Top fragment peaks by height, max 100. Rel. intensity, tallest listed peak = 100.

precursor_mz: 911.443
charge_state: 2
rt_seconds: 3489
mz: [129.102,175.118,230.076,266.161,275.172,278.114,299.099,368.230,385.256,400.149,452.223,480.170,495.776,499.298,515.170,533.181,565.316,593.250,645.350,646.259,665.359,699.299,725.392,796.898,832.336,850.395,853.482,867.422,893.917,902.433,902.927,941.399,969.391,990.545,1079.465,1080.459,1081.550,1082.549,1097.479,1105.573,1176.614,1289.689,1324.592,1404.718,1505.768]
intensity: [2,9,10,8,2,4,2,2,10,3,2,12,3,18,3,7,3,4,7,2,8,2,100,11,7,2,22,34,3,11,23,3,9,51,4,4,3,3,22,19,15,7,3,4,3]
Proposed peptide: NDSTDLADHKPENPIR, probability 0.99
Mods: none; Molecular formula: C75H120N24O29; Share of listed intensity explained: 83%; Neutral mass: 1820.871 Da; Stretches of unproven order: N1-D2, P11-E12, P14-I15
Assigned peaks:
m/z 175.118: y1
m/z 230.076: b2
m/z 266.161: int(HK)
m/z 299.099: b3-H2O
m/z 368.230: y3-NH3
m/z 385.256: y3
m/z 400.149: b4-H2O
m/z 452.223: int(ADHK)
m/z 495.776: y8++
m/z 499.298: y4
m/z 515.170: b5-H2O
m/z 533.181: b5
m/z 645.350: y11++
m/z 646.259: b6
m/z 699.299: b7-H2O
m/z 725.392: y6
m/z 796.898: y14++
m/z 832.336: b8
m/z 853.482: y7
m/z 902.433: p-H2O++
m/z 902.927: p-NH3++
m/z 941.399: a9
m/z 969.391: b9
m/z 990.545: y8
m/z 1079.465: b10-H2O
m/z 1080.459: b10-NH3
m/z 1097.479: b10
m/z 1105.573: y9
m/z 1176.614: y10
m/z 1289.689: y11
m/z 1404.718: y12
m/z 1505.768: y13

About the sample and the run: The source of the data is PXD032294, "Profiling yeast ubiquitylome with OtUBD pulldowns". The sample material stems from Saccharomyces cerevisiae. Recorded for this sample: material: whole cell lysate, affinity pulldown eluate; medium: YPD; time: mid-exponential phase. Proteolysis: trypsin. Instrument of acquisition: Q Exactive.